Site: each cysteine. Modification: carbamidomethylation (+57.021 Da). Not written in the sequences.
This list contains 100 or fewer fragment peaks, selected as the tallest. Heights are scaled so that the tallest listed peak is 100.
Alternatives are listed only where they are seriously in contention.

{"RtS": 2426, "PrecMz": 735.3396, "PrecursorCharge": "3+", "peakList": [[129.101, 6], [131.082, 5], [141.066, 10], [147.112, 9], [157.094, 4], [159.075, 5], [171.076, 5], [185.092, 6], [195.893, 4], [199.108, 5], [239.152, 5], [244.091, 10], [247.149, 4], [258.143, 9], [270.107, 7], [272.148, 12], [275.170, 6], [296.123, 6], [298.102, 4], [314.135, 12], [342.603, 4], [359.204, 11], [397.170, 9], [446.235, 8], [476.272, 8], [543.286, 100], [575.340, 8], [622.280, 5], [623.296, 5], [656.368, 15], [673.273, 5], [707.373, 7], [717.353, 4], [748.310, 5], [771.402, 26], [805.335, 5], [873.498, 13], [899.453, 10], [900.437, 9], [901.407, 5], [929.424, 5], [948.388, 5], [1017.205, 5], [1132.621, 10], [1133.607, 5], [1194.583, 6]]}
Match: GTEPTDFGINSDAQDLPSPSR - 90%
Modifications: none
Mass error: -2.7 ppm
Matched intensity: 61%
Backbone bonds with an ion: 9 of 20
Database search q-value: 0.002
Source protein: Apoptosis regulator ced-9 (ced-9, P41958)
Protein's organism: Caenorhabditis elegans
Observed mass: 2202.997 Da
Explained peaks:
mz,ion
131.082,a2
141.066,b2-H2O
159.075,b2
185.092,internal PS
199.108,internal PT
244.091,internal QD
270.107,b3-H2O
272.148,y5 2+
296.123,internal PTD-H2O
314.135,internal PTD
359.204,y3
446.235,y4
543.286,y5
656.368,y6
748.310,b7
771.402,y7
805.335,b8
899.453,y8
901.407,y17-H2O 2+

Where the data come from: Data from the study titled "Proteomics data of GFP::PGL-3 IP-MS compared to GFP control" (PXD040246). The specimen is from Caenorhabditis elegans. Sample conditions: material: embryos; treatment: heat stress (26 °C); extract: GFP-Trap immunoprecipitation. Proteins were subjected to digestion with trypsin. Data were collected with HCD fragmentation on Orbitrap Exploris 480.